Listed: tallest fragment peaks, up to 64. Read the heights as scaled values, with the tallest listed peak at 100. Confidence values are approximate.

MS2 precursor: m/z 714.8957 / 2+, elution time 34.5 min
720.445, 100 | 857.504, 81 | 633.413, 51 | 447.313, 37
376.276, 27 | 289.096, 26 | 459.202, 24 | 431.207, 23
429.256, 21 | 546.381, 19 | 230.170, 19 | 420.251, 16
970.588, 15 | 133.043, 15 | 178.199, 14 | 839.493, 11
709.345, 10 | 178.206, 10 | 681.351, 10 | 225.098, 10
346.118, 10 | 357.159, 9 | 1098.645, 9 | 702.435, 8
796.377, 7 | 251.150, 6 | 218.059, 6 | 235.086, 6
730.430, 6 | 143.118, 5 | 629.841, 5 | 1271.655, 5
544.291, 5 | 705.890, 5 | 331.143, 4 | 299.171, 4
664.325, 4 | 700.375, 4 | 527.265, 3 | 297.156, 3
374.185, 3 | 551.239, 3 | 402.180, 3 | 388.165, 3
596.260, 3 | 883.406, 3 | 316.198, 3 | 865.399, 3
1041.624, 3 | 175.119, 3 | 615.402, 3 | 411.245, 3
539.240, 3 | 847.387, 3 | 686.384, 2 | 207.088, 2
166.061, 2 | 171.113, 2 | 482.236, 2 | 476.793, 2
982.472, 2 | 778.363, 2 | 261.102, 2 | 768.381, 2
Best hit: GLC[+57.0215]GAIHSSVAK[+229.1629] 0.99
Intensity explained: 85%
Neutral mass: 1427.777 Da
Residues the ladder does not order: none
Labelled peaks: imm(C(cam)) at 133.043; a2 at 143.118; b2 at 171.113; internal HS-H2O at 207.088; internal C[+57.0215]G at 218.059; internal HS at 225.098; whole tag at 230.170; internal IH at 251.150; internal C[+57.0215]GA at 289.096; b3 at 331.143; y1 at 376.276; b4 at 388.165; internal LC[+57.0215]GA at 402.180; y6-H2O(2+) at 420.251; y6(2+) at 429.256; a5 at 431.207; y2 at 447.313; b5 at 459.202; y7-H2O(2+) at 476.793; b11(2+) at 527.265; y3 at 546.381; y4-H2O at 615.402; y10(2+) at 629.841; y4 at 633.413; a7 at 681.351; y11(2+) at 686.384; y5-H2O at 702.435; parent-H2O(2+) at 705.890; b7 at 709.345; y5 at 720.445; a8 at 768.381; b8-H2O at 778.363; b8 at 796.377; y6-H2O at 839.493; y6 at 857.504; b9-H2O at 865.399; b9 at 883.406; y7 at 970.588; b10 at 982.472; y8 at 1041.624; y9 at 1098.645

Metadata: Organism(s): Mus musculus. Sample details: run type: fraction series; material: liver; genotype: Hlcs floxed; time: 24 h fasted; tmt mix: eGFP-injected control and iCre-injected Hlcs liver knockout; fraction: 14. Protein digestion was performed with trypsin. Recorded with HCD fragmentation (instrument: Orbitrap Fusion Lumos).